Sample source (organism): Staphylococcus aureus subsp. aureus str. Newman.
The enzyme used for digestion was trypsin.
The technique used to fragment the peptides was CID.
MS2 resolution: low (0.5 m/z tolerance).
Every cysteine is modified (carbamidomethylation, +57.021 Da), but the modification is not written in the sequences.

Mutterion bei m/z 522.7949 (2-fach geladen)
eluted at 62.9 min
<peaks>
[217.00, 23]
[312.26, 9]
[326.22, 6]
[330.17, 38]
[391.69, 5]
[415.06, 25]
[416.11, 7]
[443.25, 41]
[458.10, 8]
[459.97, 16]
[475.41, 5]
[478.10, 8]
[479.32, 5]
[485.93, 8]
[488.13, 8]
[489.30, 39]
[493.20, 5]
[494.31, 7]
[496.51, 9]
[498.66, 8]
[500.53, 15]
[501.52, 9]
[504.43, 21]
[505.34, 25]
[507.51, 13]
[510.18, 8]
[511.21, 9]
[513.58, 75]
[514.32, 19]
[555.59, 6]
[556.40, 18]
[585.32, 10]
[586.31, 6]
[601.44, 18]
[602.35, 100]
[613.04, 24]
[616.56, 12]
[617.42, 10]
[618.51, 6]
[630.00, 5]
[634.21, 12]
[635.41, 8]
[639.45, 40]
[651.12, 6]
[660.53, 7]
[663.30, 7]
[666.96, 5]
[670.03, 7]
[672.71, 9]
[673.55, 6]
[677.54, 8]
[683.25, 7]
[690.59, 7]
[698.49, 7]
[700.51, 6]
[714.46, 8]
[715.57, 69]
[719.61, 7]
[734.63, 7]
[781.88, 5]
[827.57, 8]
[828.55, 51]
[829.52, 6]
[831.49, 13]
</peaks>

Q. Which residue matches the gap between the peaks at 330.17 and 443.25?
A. With a residue mass of 113.08, leucine or isoleucine (L/I) matches the gap of 113.08.

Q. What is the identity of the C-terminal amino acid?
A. Lysine (K)

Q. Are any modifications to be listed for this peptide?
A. Yes, namely a heavy SILAC label on K9.

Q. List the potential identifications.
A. SELIIYNGK(+8)
Assignment confidence: 99%
Also possible: none close

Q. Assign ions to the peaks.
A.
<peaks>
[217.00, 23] [b_2]
[312.26, 9] [b_3-H2O]
[326.22, 6] [y_3]
[330.17, 38] [b_3]
[391.69, 5] [unassigned]
[415.06, 25] [y_7^2+]
[416.11, 7] [unassigned]
[443.25, 41] [b_4]
[458.10, 8] [unassigned]
[459.97, 16] [unassigned]
[475.41, 5] [unassigned]
[478.10, 8] [unassigned]
[479.32, 5] [unassigned]
[485.93, 8] [unassigned]
[488.13, 8] [unassigned]
[489.30, 39] [y_4]
[493.20, 5] [unassigned]
[494.31, 7] [unassigned]
[496.51, 9] [unassigned]
[498.66, 8] [unassigned]
[500.53, 15] [unassigned]
[501.52, 9] [unassigned]
[504.43, 21] [unassigned]
[505.34, 25] [unassigned]
[507.51, 13] [unassigned]
[510.18, 8] [unassigned]
[511.21, 9] [unassigned]
[513.58, 75] [parent-H2O^2+]
[514.32, 19] [unassigned]
[555.59, 6] [unassigned]
[556.40, 18] [b_5]
[585.32, 10] [y_5-NH3]
[586.31, 6] [unassigned]
[601.44, 18] [unassigned]
[602.35, 100] [y_5]
[613.04, 24] [unassigned]
[616.56, 12] [unassigned]
[617.42, 10] [unassigned]
[618.51, 6] [unassigned]
[630.00, 5] [unassigned]
[634.21, 12] [unassigned]
[635.41, 8] [unassigned]
[639.45, 40] [unassigned]
[651.12, 6] [unassigned]
[660.53, 7] [unassigned]
[663.30, 7] [unassigned]
[666.96, 5] [unassigned]
[670.03, 7] [unassigned]
[672.71, 9] [unassigned]
[673.55, 6] [unassigned]
[677.54, 8] [unassigned]
[683.25, 7] [unassigned]
[690.59, 7] [unassigned]
[698.49, 7] [y_6-NH3]
[700.51, 6] [unassigned]
[714.46, 8] [unassigned]
[715.57, 69] [y_6]
[719.61, 7] [unassigned]
[734.63, 7] [unassigned]
[781.88, 5] [unassigned]
[827.57, 8] [unassigned]
[828.55, 51] [y_7]
[829.52, 6] [y_7 M+1]
[831.49, 13] [unassigned]
</peaks>

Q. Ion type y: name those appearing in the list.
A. y3, y4, y5, y6 and y7.

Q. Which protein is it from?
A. N-acetylglucosamine-6-phosphate deacetylase (nagA, A0A0H3K7G5), residues 2 to 10.

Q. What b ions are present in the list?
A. b2, b3, b4 and b5.

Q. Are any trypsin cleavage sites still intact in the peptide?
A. No.